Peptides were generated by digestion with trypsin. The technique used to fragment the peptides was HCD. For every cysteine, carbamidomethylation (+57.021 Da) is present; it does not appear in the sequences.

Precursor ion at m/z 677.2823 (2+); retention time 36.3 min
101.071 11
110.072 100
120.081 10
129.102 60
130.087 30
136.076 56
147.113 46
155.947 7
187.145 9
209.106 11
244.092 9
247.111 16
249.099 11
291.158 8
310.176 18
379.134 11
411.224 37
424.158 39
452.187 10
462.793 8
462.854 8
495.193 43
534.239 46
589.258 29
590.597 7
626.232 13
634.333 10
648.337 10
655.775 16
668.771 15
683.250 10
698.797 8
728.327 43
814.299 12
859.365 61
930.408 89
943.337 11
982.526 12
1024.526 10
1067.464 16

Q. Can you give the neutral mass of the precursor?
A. The m/z less the proton mass (1.00728), all multiplied by 2, is 1352.550 Da.

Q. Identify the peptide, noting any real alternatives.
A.
- [+43.0058]-DQHAMGMETYK, 0.99

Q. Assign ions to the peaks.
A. 110.072 -> H immonium, 930.408 -> y8+, 859.365 -> y7+, 129.102 -> y1-H2O+, 136.076 -> Y immonium, 534.239 -> y9++, 147.113 -> y1+, 495.193 -> b4+, 728.327 -> y6+, 424.158 -> b3+, 411.224 -> y3+, 130.087 -> y1-NH3+, 589.258 -> y10-H2O++, 310.176 -> y2+, 1067.464 -> y9+, 668.771 -> prec-NH3++, 626.232 -> b5+, 814.299 -> b7+, 943.337 -> b8+, 101.071 -> Q immonium, 683.250 -> b6+

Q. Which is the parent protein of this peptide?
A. Ubiquitin carboxyl-terminal hydrolase 34 (USP34, Q70CQ2), residues 1040 to 1050.

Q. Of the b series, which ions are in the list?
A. b3, b4, b5, b6, b7 and b8.